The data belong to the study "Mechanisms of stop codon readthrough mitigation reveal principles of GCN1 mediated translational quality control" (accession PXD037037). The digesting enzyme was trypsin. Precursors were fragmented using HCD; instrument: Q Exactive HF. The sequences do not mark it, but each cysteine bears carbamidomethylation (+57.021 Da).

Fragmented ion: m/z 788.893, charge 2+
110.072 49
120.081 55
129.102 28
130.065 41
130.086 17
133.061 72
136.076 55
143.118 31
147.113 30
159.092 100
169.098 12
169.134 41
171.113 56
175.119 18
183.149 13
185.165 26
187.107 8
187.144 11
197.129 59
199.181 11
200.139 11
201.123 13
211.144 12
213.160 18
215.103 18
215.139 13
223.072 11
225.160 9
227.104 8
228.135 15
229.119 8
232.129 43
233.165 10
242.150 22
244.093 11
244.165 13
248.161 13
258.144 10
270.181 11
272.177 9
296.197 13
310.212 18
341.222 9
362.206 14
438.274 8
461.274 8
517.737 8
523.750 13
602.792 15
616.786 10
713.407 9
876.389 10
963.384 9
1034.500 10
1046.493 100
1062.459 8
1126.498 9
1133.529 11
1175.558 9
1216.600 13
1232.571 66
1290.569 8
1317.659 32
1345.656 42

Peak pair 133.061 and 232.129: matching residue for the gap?
The peaks are 99.068 apart, matching valine (V) with residue mass 99.068.

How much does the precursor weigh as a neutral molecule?
1575.771 Da. Working: subtract the proton mass 1.00728 from the m/z, then multiply by 2.

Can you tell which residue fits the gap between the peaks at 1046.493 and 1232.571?
The spacing comes out at 186.078. That corresponds to tryptophan (W), residue mass 186.079.

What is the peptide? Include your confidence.
* VAVQDDRFDWLVN: almost certain

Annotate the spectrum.
120.08,imm F
133.06,y1
143.12,a2
159.09,imm W
171.11,b2
185.17,int LV-CO
200.14,int VQ-CO
213.16,int LV
215.10,y2-NH3
228.14,int VQ
232.13,y2
244.09,int QD
270.18,b3
523.75,b9^2+
616.79,b10^2+
1046.49,b9
1232.57,b10
1290.57,y10-NH3
1317.66,a11
1345.66,b11

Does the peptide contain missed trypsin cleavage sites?
1 found, after R7.

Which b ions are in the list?
b2, b3, b9, b10 and b11.

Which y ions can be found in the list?
y1 and y2.

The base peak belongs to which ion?
At m/z 159.092 the ion is imm W, which denotes the immonium ion of tryptophan.